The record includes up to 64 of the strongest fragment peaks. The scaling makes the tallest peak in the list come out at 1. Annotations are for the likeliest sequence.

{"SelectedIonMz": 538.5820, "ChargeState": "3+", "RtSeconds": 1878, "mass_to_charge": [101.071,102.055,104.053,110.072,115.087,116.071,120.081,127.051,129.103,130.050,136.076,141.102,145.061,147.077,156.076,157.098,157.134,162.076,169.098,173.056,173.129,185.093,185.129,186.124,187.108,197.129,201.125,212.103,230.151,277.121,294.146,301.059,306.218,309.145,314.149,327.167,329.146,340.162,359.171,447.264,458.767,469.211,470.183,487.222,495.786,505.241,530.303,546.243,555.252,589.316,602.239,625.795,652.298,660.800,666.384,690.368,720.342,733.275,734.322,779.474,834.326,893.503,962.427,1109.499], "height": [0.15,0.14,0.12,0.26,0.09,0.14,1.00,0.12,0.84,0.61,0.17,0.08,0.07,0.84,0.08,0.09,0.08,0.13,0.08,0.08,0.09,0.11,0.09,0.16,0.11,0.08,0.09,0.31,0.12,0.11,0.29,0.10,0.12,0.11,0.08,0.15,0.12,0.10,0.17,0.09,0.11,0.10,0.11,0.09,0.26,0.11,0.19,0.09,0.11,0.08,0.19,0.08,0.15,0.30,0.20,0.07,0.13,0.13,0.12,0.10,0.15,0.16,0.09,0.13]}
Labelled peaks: 120.081: immonium F | 147.077: y(1) | 130.050: y(1)-NH3 | 212.103: internal PN | 660.800: b(12) 2+ | 294.146: y(2) | 602.239: b(6) | 359.171: internal FPN | 186.124: internal GK | 101.071: immonium Q | 834.326: b(8) | 102.055: immonium E | 733.275: b(7) | 1109.499: b(10) | 230.151: internal TK | 104.053: immonium M | 470.183: b(5)-NH3 | 555.252: b(10) 2+ | 505.241: y(4) | 277.121: y(2)-NH3 | 469.211: b(5)-H2O | 340.162: b(4)-H2O | 487.222: b(5) | 962.427: b(9) | 546.243: b(10)-H2O 2+ | 173.056: b(2) | 145.061: a(2)
Interpretation: GDGKEDMTKFPNFQ
Confidence in the match: firm, 99%
Molecular formula: C70H104N18O24S
Error: +3.1 ppm
Share of listed intensity explained: 53%
Protein: ATP synthase-coupling factor 6, mitochondrial (LOC103507338, A0A1S3CXW6)
Residues: 80-93
Taxon: Diaphorina citri
Neutral mass: 1612.724 Da

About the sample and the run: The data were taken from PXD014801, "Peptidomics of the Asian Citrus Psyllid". Sample: Diaphorina citri. Peptides extracted with phenol, chloroform/methanol or TCA/acetone methods, separated by centrifugal ultrafiltration, desalted, and analysed by high-resolution LC-MS/MS on an Orbitrap Fusion Lumos. Protease: none. For these measurements the instrument was Orbitrap Fusion Lumos.